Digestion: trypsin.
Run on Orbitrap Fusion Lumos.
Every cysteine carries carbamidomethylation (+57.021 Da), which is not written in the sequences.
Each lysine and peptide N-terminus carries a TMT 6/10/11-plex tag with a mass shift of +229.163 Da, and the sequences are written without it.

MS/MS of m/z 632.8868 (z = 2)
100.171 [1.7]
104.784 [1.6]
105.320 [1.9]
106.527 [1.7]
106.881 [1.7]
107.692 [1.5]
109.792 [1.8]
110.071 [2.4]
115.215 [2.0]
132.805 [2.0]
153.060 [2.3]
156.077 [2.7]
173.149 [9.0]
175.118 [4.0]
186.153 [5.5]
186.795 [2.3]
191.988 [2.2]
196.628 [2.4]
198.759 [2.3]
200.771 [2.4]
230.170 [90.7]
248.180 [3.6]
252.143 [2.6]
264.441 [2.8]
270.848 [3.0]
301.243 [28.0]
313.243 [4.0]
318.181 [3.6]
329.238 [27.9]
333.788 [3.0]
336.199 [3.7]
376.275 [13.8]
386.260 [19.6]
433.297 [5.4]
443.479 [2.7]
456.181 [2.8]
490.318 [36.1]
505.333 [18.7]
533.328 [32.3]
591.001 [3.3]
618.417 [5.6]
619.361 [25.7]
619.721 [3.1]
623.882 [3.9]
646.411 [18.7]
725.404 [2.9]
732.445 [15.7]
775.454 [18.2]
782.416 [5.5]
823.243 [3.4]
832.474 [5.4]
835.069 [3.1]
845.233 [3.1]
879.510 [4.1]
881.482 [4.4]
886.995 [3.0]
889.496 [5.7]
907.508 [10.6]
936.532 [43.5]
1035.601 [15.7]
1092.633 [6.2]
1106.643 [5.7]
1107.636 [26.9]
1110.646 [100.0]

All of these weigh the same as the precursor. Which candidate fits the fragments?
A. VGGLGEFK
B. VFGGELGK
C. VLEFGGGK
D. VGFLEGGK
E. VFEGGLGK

Option D: VGFLEGGK. Matched b and y ions: 6 for A, 8 for B, 8 for C, 14 for D and 6 for E.

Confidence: secure
Peak labels: 230.170 cleaved tag, 301.243 a1+, 318.181 internal GFL, 329.238 b1+, 376.275 y1+, 386.260 b2+, 433.297 y2+, 490.318 y3+, 505.333 a3+, 533.328 b3+, 618.417 a4+, 619.361 y4+, 623.882 precursor-H2O++, 646.411 b4+, 732.445 y5+, 775.454 b5+, 832.474 b6+, 879.510 y6+, 889.496 b7+, 936.532 y7+